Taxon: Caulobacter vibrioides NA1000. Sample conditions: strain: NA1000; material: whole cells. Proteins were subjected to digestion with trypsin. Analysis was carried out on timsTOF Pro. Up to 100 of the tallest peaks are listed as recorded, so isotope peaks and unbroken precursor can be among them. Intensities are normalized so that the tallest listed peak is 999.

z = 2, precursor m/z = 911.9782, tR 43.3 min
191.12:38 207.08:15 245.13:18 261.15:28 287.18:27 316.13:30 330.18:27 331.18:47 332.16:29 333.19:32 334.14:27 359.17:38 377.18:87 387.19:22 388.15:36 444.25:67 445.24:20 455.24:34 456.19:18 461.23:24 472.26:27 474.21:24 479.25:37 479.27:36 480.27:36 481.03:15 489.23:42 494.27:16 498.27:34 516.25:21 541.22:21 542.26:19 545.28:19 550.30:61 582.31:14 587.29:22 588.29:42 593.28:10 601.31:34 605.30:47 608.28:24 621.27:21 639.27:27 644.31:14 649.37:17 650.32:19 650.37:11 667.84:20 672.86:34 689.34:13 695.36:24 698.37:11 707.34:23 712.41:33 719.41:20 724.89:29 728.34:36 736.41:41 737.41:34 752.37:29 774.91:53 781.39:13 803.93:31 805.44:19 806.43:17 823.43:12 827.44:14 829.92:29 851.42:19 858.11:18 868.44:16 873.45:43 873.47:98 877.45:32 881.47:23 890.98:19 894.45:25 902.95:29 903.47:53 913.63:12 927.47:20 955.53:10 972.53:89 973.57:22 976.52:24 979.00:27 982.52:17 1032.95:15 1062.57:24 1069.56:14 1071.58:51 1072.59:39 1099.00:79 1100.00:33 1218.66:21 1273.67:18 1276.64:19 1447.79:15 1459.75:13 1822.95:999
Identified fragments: {"261.15": "y2 +NK", "479.27": "y4 +FA", "550.30": "y5 +A", "649.37": "y6 +V", "736.41": "y7 +S", "873.45": "y8 +H", "972.53": "y9 +V", "1071.58": "y10 +V", "1218.66": "y11 +F", "377.18": "b4", "605.30": "b6 +ID", "752.37": "b7 +F", "851.42": "b8 +V", "1273.67": "b12", "672.86": "b13++ +A", "359.17": "b4-H2O", "472.26": "b5-H2O", "587.29": "b6-H2O", "1069.56": "b10-H2O", "829.92": "b16-H2O++", "191.12": "a2", "903.47": "precursor-NH3++", "1822.95": "precursor", "387.19": "int(GTID)", "650.37": "y6 isotope", "737.41": "y7 isotope", "1072.59": "y10 isotope"}
Likeliest peptide: AFGTIDFVVHSVAFANK (confident, 99%)
Modifications: none
Molecular formula: C86H127N21O23
Error: +0.3 ppm
Backbone bonds with an ion: 10 of 16
Neutral mass: 1821.942 Da